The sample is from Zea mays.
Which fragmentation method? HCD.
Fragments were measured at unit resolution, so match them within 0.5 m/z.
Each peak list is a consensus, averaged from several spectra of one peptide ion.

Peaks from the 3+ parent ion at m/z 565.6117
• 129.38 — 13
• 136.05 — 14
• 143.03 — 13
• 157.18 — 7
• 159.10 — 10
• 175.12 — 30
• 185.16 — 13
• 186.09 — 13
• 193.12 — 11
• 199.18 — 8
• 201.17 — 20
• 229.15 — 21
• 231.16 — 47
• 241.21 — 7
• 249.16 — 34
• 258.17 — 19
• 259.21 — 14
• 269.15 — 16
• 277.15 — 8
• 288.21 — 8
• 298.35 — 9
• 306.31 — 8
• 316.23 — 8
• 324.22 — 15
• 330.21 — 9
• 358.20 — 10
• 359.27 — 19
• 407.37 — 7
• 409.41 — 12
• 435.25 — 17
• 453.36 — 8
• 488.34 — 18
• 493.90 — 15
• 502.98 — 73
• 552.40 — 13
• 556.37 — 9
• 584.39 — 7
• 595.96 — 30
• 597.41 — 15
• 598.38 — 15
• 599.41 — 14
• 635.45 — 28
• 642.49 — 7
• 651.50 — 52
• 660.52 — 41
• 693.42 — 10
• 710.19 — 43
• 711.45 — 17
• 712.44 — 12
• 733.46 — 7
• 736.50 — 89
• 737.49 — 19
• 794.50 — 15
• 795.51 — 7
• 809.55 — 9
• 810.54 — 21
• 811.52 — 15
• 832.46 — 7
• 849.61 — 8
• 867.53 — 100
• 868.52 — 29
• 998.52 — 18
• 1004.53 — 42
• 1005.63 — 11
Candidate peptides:
1) EFVESVHMTFEALR (confidence 99%)
Modified residues: none | Calculated mass: 1693.8134 Da | Matched intensity: 57% | Bond coverage: 12 of 13 | Stretches of unproven order: E1-F2
Ions assigned:
• 129.38 — 13 <unknown>
• 136.05 — 14 <unknown>
• 143.03 — 13 <unknown>
• 157.18 — 7 <y1-H2O>
• 159.10 — 10 <unknown>
• 175.12 — 30 <y1>
• 185.16 — 13 <unknown>
• 186.09 — 13 <unknown>
• 193.12 — 11 <unknown>
• 199.18 — 8 <unknown>
• 201.17 — 20 <unknown>
• 229.15 — 21 <unknown>
• 231.16 — 47 <unknown>
• 241.21 — 7 <unknown>
• 249.16 — 34 <a2>
• 258.17 — 19 <unknown>
• 259.21 — 14 <unknown>
• 269.15 — 16 <unknown>
• 277.15 — 8 <b2>
• 288.21 — 8 <y2>
• 298.35 — 9 <unknown>
• 306.31 — 8 <unknown>
• 316.23 — 8 <unknown>
• 324.22 — 15 <unknown>
• 330.21 — 9 <unknown>
• 358.20 — 10 <b3-H2O>
• 359.27 — 19 <y3>
• 407.37 — 7 <unknown>
• 409.41 — 12 <unknown>
• 435.25 — 17 <unknown>
• 453.36 — 8 <unknown>
• 488.34 — 18 <y4>
• 493.90 — 15 <y8-H2O^2>
• 502.98 — 73 <y8^2>
• 552.40 — 13 <y9^2>
• 556.37 — 9 <unknown>
• 584.39 — 7 <unknown>
• 595.96 — 30 <y10^2>
• 597.41 — 15 <unknown>
• 598.38 — 15 <unknown>
• 599.41 — 14 <unknown>
• 635.45 — 28 <y5>
• 642.49 — 7 <unknown>
• 651.50 — 52 <y11-H2O^2>
• 660.52 — 41 <y11^2>
• 693.42 — 10 <unknown>
• 710.19 — 43 <y12^2>
• 711.45 — 17 <unknown>
• 712.44 — 12 <unknown>
• 733.46 — 7 <unknown>
• 736.50 — 89 <y6>
• 737.49 — 19 <y6 M+1>
• 794.50 — 15 <unknown>
• 795.51 — 7 <unknown>
• 809.55 — 9 <unknown>
• 810.54 — 21 <unknown>
• 811.52 — 15 <unknown>
• 832.46 — 7 <unknown>
• 849.61 — 8 <y7-H2O>
• 867.53 — 100 <y7>
• 868.52 — 29 <y7 M+1>
• 998.52 — 18 <unknown>
• 1004.53 — 42 <y8>
• 1005.63 — 11 <y8 M+1>